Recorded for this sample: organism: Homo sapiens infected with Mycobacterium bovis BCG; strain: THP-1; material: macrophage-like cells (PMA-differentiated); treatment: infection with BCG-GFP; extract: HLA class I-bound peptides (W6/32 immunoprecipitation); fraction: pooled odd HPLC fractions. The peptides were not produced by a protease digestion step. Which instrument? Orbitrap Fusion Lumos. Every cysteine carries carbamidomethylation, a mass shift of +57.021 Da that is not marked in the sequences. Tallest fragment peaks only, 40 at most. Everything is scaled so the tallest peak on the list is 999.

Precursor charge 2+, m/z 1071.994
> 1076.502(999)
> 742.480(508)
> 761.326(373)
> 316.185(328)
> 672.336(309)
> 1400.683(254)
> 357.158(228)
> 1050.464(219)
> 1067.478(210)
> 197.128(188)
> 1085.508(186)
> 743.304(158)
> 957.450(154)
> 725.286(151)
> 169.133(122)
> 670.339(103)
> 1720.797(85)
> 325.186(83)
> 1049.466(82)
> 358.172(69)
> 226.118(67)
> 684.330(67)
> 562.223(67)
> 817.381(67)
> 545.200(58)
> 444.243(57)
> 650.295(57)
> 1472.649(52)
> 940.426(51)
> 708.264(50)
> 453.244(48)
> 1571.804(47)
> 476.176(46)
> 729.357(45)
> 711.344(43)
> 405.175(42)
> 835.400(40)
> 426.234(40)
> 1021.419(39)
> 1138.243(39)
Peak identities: 316.185 -> y3; 444.243 -> y4; 672.336 -> y6; 835.400 -> y7; 1076.502 -> y10; 1400.683 -> y13; 743.304 -> b6; 1067.478 -> b9; 426.234 -> y4-H2O; 817.381 -> y7-H2O; 476.176 -> b4-NH3; 562.223 -> b5-H2O; 725.286 -> b6-H2O; 1049.466 -> b9-H2O; 169.133 -> int VP-CO; 197.128 -> int VP; 226.118 -> int PQ; 325.186 -> int PQV; 357.158 -> int PMQ; 405.175 -> int PGSY
Sequence: QSNYSYPQVPGSYPMQPVT [0.90]
Mods: none
Formula: C96H139N23O31S
Theoretical neutral mass: 2141.9728 Da
Backbone bonds with an ion: 6 of 18
Source protein: RNA-binding protein EWS (EWSR1, Q01844)
Protein positions: 167-185
Measured neutral mass: 2141.973 Da
Stretches of unproven order: Q1-Y6, P7-V9, P10-S12, P14-M15, P17-T19